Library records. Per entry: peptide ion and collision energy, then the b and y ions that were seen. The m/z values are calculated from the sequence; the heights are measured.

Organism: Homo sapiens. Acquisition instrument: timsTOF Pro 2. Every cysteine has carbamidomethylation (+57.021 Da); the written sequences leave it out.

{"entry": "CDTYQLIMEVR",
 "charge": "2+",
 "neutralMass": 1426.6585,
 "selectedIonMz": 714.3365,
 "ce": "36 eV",
 "x": [274.187, 276.065, 377.113, 403.230, 534.270, 540.176, 647.354, 668.234, 760.439, 781.319, 888.497, 894.403, 1051.560, 1152.608, 1267.635],
 "intensity": [25, 65, 47, 7, 83, 28, 48, 33, 45, 29, 100, 25, 24, 31, 37],
 "label": ["y2", "b2", "b3", "y3", "y4", "b4", "y5", "b5", "y6", "b6", "y7", "b7", "y8", "y9", "y10"]}

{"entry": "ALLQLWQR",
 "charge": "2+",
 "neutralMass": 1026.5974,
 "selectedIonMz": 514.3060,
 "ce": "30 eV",
 "x": [303.178, 489.257, 602.341, 730.399, 843.484],
 "intensity": [92, 88, 41, 100, 59],
 "label": ["y2", "y3", "y4", "y5", "y6"]}

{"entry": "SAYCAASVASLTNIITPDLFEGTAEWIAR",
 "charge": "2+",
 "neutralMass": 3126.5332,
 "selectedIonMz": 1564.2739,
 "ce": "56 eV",
 "x": [359.240, 624.245, 674.362, 903.468, 1179.579, 1504.743, 1522.757, 1605.791, 1623.805],
 "intensity": [100, 25, 91, 43, 21, 68, 45, 23, 89],
 "label": ["y3", "b6", "y5", "y8", "y10", "y13", "b15", "y14", "b16"]}

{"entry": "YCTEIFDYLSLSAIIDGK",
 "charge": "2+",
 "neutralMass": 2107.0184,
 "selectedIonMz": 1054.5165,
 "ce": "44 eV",
 "x": [319.161, 324.101, 425.149, 432.245, 545.329, 554.192, 616.366, 667.276, 703.398, 814.344, 816.483, 903.515, 1016.599, 1092.434, 1179.662, 1205.518, 1294.689, 1441.757, 1554.841],
 "intensity": [45, 26, 29, 92, 65, 32, 46, 77, 66, 49, 38, 100, 43, 30, 21, 64, 38, 16, 56],
 "label": ["y3", "b2", "b3", "y4", "y5", "b4", "y6", "b5", "y7", "b6", "y8", "y9", "y10", "b8", "y11", "b9", "y12", "y13", "y14"]}

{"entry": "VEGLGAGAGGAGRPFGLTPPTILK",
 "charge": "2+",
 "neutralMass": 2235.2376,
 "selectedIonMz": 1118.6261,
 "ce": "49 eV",
 "x": [286.140, 668.434, 1297.665, 1568.818, 1581.911],
 "intensity": [100, 76, 24, 27, 84],
 "label": ["b3", "y6", "b15", "b18", "y16"]}

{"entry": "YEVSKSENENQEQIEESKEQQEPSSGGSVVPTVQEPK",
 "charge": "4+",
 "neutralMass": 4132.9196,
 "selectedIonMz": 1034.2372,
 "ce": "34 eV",
 "x": [399.721, 449.256, 642.843, 654.789, 734.886, 783.339, 798.436, 799.407, 863.436, 897.504, 904.403, 996.572, 1083.604, 1140.626, 1197.647, 1269.067, 1333.589, 1371.711, 1668.753],
 "intensity": [74, 18, 59, 58, 23, 33, 59, 100, 56, 33, 83, 32, 9, 10, 56, 34, 18, 46, 41],
 "label": ["y7^2", "y8^2", "y13^2", "b11^2", "y15^2", "b13^2", "y7", "y16^2", "y17^2", "y8", "b15^2", "y9", "y10", "y11", "y12", "b21^2", "b22^2", "y14", "b30^2"]}

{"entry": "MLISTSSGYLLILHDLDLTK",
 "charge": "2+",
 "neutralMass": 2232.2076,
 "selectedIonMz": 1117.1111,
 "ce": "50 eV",
 "x": [361.245, 589.356, 704.383, 1279.697, 1293.778],
 "intensity": [88, 19, 17, 91, 100],
 "label": ["y3", "y5", "y6", "b12", "y11"]}

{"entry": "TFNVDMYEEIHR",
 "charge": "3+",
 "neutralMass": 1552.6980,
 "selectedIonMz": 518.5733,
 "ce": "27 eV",
 "x": [249.123, 312.178, 425.262, 489.229, 546.743, 554.305, 577.262, 596.277, 683.347, 846.410, 977.451, 1092.478, 1191.546],
 "intensity": [100, 24, 34, 89, 45, 89, 41, 90, 72, 30, 41, 28, 68],
 "label": ["b2", "y2", "y3", "y7^2", "y8^2", "y4", "b5", "y9^2", "y5", "y6", "y7", "y8", "y9"]}

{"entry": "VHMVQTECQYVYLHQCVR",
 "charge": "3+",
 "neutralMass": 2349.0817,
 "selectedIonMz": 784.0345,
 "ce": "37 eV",
 "x": [237.135, 350.171, 368.175, 413.200, 434.218, 467.243, 488.245, 537.779, 557.244, 562.277, 595.302, 619.311, 638.776, 683.340, 688.310, 696.350, 699.336, 763.356, 812.420, 825.392, 827.877, 878.401, 942.430, 975.483, 985.423, 991.964, 1057.484, 1074.551, 1113.482, 1237.615, 1276.545, 1538.677, 1654.746],
 "intensity": [84, 26, 58, 10, 61, 61, 13, 85, 23, 47, 47, 11, 74, 92, 38, 54, 10, 52, 66, 10, 46, 100, 45, 45, 25, 22, 10, 22, 25, 12, 11, 22, 10],
 "label": ["b2", "y5^2", "b3", "b7^2", "y3", "b4", "y7^2", "y8^2", "b9^2", "y4", "b5", "y9^2", "b10^2", "y10^2", "b11^2", "b6", "y5", "y11^2", "y6", "b7", "y12^2", "y13^2", "y14^2", "y7", "b8", "y15^2", "y16^2", "y8", "b9", "y9", "b10", "b12", "y12"]}

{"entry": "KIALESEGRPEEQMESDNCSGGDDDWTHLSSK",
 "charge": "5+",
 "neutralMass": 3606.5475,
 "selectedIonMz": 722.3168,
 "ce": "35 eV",
 "x": [321.177, 426.307, 429.727, 434.261, 487.241, 492.777, 544.754, 555.350, 571.320, 602.267, 605.825, 630.778, 642.382, 659.289, 670.346, 672.367, 702.805, 734.376, 799.896, 839.842, 858.447, 864.417, 907.933, 965.447, 984.547, 1022.468, 1260.534, 1260.549, 1317.571, 1339.685, 1404.603],
 "intensity": [17, 40, 36, 35, 37, 32, 47, 42, 45, 16, 41, 42, 63, 100, 17, 37, 53, 29, 34, 32, 20, 22, 55, 35, 60, 19, 17, 16, 27, 16, 9],
 "label": ["y3", "b4", "y7^2", "y4", "y8^2", "b9^2", "y9^2", "b5", "y5", "y10^2", "b11^2", "y11^2", "b6", "y12^2", "b12^2", "y6", "y13^2", "b13^2", "b14^2", "y15^2", "y7", "b15^2", "b16^2", "b17^2", "b9", "b18^2", "b23^2", "y11", "y12", "b12", "y13"]}

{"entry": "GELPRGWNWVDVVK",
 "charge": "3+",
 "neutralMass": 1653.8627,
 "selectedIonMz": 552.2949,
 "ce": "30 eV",
 "x": [246.181, 345.250, 460.277, 551.788, 559.345, 598.304, 745.424, 859.467, 910.453, 1102.568],
 "intensity": [85, 62, 73, 56, 38, 100, 34, 88, 14, 15],
 "label": ["y2", "y3", "y4", "y9^2", "y5", "b10^2", "y6", "y7", "b8", "y9"]}